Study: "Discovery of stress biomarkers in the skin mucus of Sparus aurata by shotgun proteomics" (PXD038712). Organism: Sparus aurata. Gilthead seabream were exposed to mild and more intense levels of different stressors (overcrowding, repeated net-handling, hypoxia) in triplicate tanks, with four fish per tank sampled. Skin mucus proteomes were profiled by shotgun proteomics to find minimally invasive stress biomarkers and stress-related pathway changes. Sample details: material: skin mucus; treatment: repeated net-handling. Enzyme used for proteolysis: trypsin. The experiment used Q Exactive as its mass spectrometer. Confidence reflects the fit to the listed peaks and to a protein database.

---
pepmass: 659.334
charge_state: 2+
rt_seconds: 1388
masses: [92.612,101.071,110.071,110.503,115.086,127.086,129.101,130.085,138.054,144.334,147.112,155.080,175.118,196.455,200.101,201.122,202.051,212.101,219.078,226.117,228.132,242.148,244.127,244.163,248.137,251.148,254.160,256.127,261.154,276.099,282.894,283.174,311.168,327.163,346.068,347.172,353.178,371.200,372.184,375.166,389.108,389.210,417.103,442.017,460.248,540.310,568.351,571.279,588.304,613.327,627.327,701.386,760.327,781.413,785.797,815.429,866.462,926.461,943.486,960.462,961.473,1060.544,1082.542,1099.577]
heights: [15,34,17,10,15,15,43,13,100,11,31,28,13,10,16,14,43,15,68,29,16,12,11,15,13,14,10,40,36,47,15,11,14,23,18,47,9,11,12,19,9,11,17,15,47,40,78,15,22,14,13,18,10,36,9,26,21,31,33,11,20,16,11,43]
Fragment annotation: immonium Q 101.071, y1-H2O+ 129.101, y1-NH3+ 130.085, y1+ 147.112, b2-CH4SO+ 155.080, b3-CH4SO+ 212.101, b2+ 219.078, y2-NH3+ 244.127, y2+ 261.154, b3+ 276.099, b4-CH4SO+ 311.168, a4+ 347.172, y3-H2O+ 371.200, y3-NH3+ 372.184, b4+ 375.166, y3+ 389.210, y4+ 460.248, y5-NH3+ 571.279, y5+ 588.304, prec-CH4SO++ 627.327, y6+ 701.386, y7+ 815.429, y8-NH3+ 926.461, y8+ 943.486, y10-NH3+ 1082.542, y10+ 1099.577
Proposed peptide: AM(+15.99)GVQNLQAQNK
Match confidence: 99%
Chemical formula: C53H92N18O19S; Theoretical neutral mass: 1316.6507 Da; Share of listed intensity explained: 46%; Cleavages seen: 10 of 11; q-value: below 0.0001; Source protein: IQ motif containing GTPase activating protein 1 (IQGAP1, A0A671W2W0); Residues: 425-436; Species: Sparus aurata; Observed mass: 1316.653 Da; Residues whose order the peaks leave open: A1-M2
Looks chimeric with: KPASAASPAPQTPTQPPAQK, charge 3, m/z 658.35; its peaks: y5+ 540.310, b7+ 613.327, b9+ 781.413, y8+ 866.462